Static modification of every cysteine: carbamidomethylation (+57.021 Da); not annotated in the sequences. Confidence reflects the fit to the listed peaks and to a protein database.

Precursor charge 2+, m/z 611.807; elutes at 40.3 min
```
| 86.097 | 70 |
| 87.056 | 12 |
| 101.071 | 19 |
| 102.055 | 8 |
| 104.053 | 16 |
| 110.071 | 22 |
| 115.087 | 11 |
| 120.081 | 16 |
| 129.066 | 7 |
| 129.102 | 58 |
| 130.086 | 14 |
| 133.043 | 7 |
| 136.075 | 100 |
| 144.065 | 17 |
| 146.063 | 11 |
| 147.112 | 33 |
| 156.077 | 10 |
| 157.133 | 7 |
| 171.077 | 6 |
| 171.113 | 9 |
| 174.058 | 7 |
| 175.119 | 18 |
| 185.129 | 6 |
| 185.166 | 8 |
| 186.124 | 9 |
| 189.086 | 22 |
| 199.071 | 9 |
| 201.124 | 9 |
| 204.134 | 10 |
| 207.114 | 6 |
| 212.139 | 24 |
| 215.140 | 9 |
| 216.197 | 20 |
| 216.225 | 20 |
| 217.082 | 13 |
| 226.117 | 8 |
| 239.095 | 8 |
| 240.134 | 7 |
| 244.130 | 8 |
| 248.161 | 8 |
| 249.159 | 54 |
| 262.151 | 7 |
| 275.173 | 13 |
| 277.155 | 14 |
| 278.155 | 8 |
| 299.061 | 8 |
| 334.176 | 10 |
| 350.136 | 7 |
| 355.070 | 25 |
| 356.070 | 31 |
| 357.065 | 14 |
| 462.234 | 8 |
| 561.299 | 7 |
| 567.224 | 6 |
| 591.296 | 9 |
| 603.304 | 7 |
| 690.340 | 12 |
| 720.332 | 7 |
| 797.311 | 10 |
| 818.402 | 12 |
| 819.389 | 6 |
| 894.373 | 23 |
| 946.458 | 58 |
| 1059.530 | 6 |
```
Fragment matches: 175.119 = y1, 262.151 = y2, 462.234 = y4, 561.299 = y5, 690.340 = y6, 818.402 = y7, 946.458 = y9, 277.155 = b2, 334.176 = b3, 249.159 = a2, 86.097 = immonium L/I, 101.071 = immonium Q, 102.055 = immonium E, 136.075 = immonium Y
Putative IDs:
1) YLGAQEVAESR (near certain)
Elemental formula: C52H83N15O19
Explained intensity: 38%
Neutral mass: 1221.599 Da

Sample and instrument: For digestion, trypsin was used. Which instrument and fragmentation? Q Exactive HF-X and HCD.